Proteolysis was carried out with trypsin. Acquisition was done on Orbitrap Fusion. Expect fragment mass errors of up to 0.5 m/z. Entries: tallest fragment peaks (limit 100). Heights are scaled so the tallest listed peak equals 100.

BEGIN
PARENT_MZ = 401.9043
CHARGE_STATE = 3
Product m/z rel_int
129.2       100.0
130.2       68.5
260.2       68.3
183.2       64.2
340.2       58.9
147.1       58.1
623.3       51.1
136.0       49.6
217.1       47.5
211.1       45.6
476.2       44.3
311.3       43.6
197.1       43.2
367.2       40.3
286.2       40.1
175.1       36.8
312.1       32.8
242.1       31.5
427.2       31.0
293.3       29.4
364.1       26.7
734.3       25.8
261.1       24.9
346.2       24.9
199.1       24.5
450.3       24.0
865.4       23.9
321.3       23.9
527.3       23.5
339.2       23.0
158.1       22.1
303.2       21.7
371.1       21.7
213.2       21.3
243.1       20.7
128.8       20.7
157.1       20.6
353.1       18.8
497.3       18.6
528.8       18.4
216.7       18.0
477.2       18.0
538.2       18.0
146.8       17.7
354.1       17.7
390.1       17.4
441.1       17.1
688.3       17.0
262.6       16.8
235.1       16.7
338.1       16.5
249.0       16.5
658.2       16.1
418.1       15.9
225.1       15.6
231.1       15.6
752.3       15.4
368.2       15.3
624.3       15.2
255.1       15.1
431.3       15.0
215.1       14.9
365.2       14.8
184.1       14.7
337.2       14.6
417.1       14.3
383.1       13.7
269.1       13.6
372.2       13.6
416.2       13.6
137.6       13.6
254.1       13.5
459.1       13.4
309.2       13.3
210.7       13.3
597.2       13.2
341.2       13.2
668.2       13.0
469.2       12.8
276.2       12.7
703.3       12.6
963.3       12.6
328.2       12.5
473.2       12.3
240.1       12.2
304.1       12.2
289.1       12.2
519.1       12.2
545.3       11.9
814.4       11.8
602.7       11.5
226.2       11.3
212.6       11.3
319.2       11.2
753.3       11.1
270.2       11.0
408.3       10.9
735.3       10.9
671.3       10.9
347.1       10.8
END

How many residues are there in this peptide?
Its length is 10 residues.

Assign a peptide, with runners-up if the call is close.
* IKPIEFSELK	0.99

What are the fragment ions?
260.2 (y2); 147.1 (y1); 623.3 (y5); 476.2 (y4); 311.3 (a3); 242.1 (b2); 865.4 (y7); 339.2 (b3); 477.2 (y4 M+1); 225.1 (b2-NH3); 752.3 (y6); 624.3 (y5 M+1); 408.3 (b7++)

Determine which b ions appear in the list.
b2, b3 and b7.